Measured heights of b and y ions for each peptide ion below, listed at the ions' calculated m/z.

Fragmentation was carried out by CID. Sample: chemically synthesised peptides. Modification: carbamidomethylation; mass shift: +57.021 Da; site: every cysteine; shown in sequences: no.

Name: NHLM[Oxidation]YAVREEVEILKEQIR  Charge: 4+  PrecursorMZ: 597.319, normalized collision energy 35
175.119: 0.014 (y1)
183.100: 0.004 (b3^2)
225.138: 0.003 (y5^3)
252.109: 0.104 (b2)
262.833: 0.015 (y6^3)
273.156: 0.004 (y4^2)
288.203: 0.007 (y2)
334.504: 0.003 (b8^3)
337.203: 0.048 (y5^2)
338.150: 0.005 (b5^2)
343.541: 0.007 (y8^3)
365.193: 0.035 (b3)
373.668: 0.020 (b6^2)
376.564: 0.001 (y9^3)
377.519: 0.005 (b9^3)
393.745: 0.053 (y6^2)
416.262: 0.037 (y3)
420.533: 0.002 (b10^3)
423.202: 0.007 (b7^2)
450.287: 0.200 (y7^2)
496.570: 0.017 (b12^3)
501.253: 0.009 (b8^2)
512.229: 0.019 (b4)
514.626: 0.039 (y12^3)
514.809: 0.039 (y8^2)
534.264: 0.010 (b13^3)
545.304: 0.290 (y4)
547.649: 0.026 (y13^3)
564.343: 0.083 (y9^2)
565.774: 0.025 (b9^2)
571.328: 0.187 (y14^3)
614.657: 0.005 (b15^3)
625.683: 0.075 (y15^3)
628.864: 0.012 (y10^2)
630.296: 0.055 (b10^2)
657.672: 0.030 (b16^3)
673.399: 0.188 (y5)
674.694: 0.356 (y16^3)
679.830: 0.080 (b11^2)
693.385: 0.024 (y11^2)
700.358: 0.011 (b17^3)
712.389: 1.000 (y17^3)
738.053: 0.026 (b18^3)
744.351: 0.404 (b12^2)
746.329: 0.016 (b6)
758.075: 0.028 (y18^3)
771.436: 0.012 (y12^2)
786.483: 0.085 (y6)
800.893: 0.202 (b13^2)
845.397: 0.017 (b7)
856.489: 0.004 (y14^2)
857.435: 0.053 (b14^2)
899.567: 0.016 (y7)
921.483: 0.010 (b15^2)
938.020: 0.021 (y15^2)
1001.499: 0.005 (b8)
1028.610: 0.004 (y8)
1106.575: 0.001 (b18^2)
1130.541: 0.001 (b9)
1259.584: 0.002 (b10)
1358.652: 0.003 (b11)
1487.695: 0.001 (b12)
1713.863: 0.001 (b14)

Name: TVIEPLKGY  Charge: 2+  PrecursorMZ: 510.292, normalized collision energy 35
182.081: 0.018 (y1)
201.123: 0.352 (b2)
239.103: 0.043 (y2)
289.171: 0.016 (y5^2)
314.207: 0.119 (b3)
353.692: 0.002 (y6^2)
367.198: 0.030 (y3)
391.245: 0.002 (b7^2)
410.234: 0.539 (y7^2)
419.755: 0.006 (b8^2)
443.250: 0.232 (b4)
459.768: 0.010 (y8^2)
480.282: 0.008 (y4)
540.303: 0.003 (b5)
577.334: 0.659 (y5)
653.387: 0.024 (b6)
706.377: 0.341 (y6)
781.482: 0.059 (b7)
819.461: 1.000 (y7)
838.503: 0.035 (b8)
918.529: 0.002 (y8)

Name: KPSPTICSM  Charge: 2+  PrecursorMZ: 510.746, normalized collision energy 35
150.058: 0.092 (y1)
226.155: 0.179 (b2)
237.090: 0.444 (y2)
256.147: 0.054 (b5^2)
313.187: 0.160 (b3)
392.705: 0.056 (b7^2)
397.121: 0.723 (y3)
410.240: 0.061 (b4)
436.221: 0.176 (b8^2)
510.205: 0.002 (y4)
611.253: 0.042 (y5)
624.372: 1.000 (b6)
708.305: 0.210 (y6)
784.402: 0.895 (b7)
795.338: 0.160 (y7)
871.434: 0.375 (b8)
892.390: 0.006 (y8)

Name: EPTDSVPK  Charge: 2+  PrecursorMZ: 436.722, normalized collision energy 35
147.113: 0.021 (y1)
215.637: 0.001 (y4^2)
227.103: 0.015 (b2)
244.166: 1.000 (y2)
323.674: 0.075 (y6^2)
343.234: 0.096 (y3)
372.200: 0.003 (y7^2)
430.266: 0.090 (y4)
443.177: 0.001 (b4)
530.209: 0.003 (b5)
545.293: 0.059 (y5)
629.278: 0.006 (b6)
646.341: 0.079 (y6)
726.330: 0.004 (b7)
743.393: 0.002 (y7)

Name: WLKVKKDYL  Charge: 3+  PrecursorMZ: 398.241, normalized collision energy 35
132.102: 0.206 (y1)
264.171: 0.001 (b4^2)
269.647: 0.010 (y4^2)
295.165: 0.060 (y2)
300.171: 0.022 (b2)
328.218: 0.005 (b5^2)
333.695: 0.041 (y5^2)
383.229: 0.935 (y6^2)
392.266: 0.157 (b6^2)
410.192: 0.005 (y3)
428.266: 0.002 (b3)
447.276: 0.192 (y7^2)
449.779: 0.054 (b7^2)
503.818: 1.000 (y8^2)
527.334: 0.006 (b4)
531.311: 0.070 (b8^2)
538.287: 0.049 (y4)
655.429: 0.001 (b5)
666.382: 0.026 (y5)
765.451: 0.034 (y6)
783.524: 0.001 (b6)
893.545: 0.001 (y7)
898.551: 0.001 (b7)
1006.630: 0.001 (y8)

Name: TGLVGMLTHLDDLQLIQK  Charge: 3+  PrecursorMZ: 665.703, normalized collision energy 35
251.173: 0.001 (y4^2)
272.160: 0.095 (b3)
275.171: 0.013 (y2)
315.203: 0.002 (y5^2)
371.229: 0.092 (b4)
388.255: 0.029 (y3)
428.250: 0.012 (b5)
429.258: 0.006 (y7^2)
455.744: 0.005 (b9^2)
486.772: 0.002 (y8^2)
501.340: 0.043 (y4)
512.286: 0.006 (b10^2)
559.291: 0.017 (b6)
569.800: 0.044 (b11^2)
611.843: 0.060 (y10^2)
627.313: 0.036 (b12^2)
629.398: 0.049 (y5)
672.375: 0.006 (b7)
683.855: 0.031 (b13^2)
718.909: 0.080 (y12^2)
742.482: 0.017 (y6)
747.885: 0.065 (b14^2)
773.423: 0.015 (b8)
784.429: 0.087 (y13^2)
804.427: 0.137 (b15^2)
812.940: 1.000 (y14^2)
857.509: 0.032 (y7)
860.969: 0.095 (b16^2)
862.474: 0.674 (y15^2)
910.482: 0.016 (b9)
919.016: 0.103 (y16^2)
924.998: 0.101 (b17^2)
947.527: 0.013 (y17^2)
972.536: 0.017 (y8)
1023.566: 0.001 (b10)
1085.620: 0.019 (y9)
1138.593: 0.004 (b11)
1222.679: 0.001 (y10)
1253.620: 0.009 (b12)
1323.727: 0.001 (y11)
1366.703: 0.009 (b13)
1494.762: 0.002 (b14)

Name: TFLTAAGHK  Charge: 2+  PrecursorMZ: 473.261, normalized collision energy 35
147.113: 0.009 (y1)
206.619: 0.001 (y4^2)
242.137: 0.001 (y5^2)
249.123: 0.401 (b2)
284.172: 0.010 (y2)
341.193: 0.047 (y3)
349.203: 0.153 (y7^2)
362.207: 0.098 (b3)
400.208: 0.003 (b8^2)
412.230: 0.093 (y4)
422.737: 0.103 (y8^2)
463.255: 0.057 (b4)
483.267: 0.152 (y5)
534.292: 0.016 (b5)
584.315: 0.515 (y6)
605.329: 0.009 (b6)
662.351: 0.005 (b7)
697.399: 1.000 (y7)
799.410: 0.050 (b8)
844.468: 0.010 (y8)